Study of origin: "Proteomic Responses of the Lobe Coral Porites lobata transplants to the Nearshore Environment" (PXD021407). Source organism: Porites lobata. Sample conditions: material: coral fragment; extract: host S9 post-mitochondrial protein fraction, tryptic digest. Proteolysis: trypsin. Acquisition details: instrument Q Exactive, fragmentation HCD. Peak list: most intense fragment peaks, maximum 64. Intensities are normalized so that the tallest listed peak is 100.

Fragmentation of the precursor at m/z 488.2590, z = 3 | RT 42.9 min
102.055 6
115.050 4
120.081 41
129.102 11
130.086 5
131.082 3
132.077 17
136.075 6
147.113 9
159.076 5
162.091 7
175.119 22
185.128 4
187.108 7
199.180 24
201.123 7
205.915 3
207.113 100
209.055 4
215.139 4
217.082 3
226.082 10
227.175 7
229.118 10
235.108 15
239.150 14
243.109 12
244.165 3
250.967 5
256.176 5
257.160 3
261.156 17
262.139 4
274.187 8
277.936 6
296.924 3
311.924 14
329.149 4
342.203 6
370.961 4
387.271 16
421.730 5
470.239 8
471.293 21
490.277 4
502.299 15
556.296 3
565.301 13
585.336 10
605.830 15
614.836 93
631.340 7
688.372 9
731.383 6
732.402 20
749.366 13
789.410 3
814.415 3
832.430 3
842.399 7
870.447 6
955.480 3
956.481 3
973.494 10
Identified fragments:
207.113,a2
614.836,y11++
120.081,Imm-F
175.119,y1
387.271,y3
235.108,b2
605.830,y11-H2O++
502.299,y4
565.301,y10++
229.118,internal DI
973.494,y9
688.372,y12++
274.187,y2
631.340,y5
201.123,internal DI-CO
731.383,b7
102.055,Imm-E
256.176,y2-H2O
159.076,internal GT
490.277,b4
131.082,internal GT-CO
956.481,y9-H2O isotope
814.415,b8-H2O
832.430,b8
556.296,y10-H2O++
789.410,y7
257.160,y2-NH3
955.480,y9-H2O
First choice: SFVRPSGTEDIVR (firm)
Mods: none
Formula: C63H103N19O21
Explained intensity: 58%
Bonds covered: 11 of 12
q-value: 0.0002
Protein match: Phosphoacetylglucosamine mutase (PLOB_00018739, A0ABN8NIK5)
Species: Porites lobata
Observed mass: 1461.755 Da
Order not shown by the fragments: P5-S6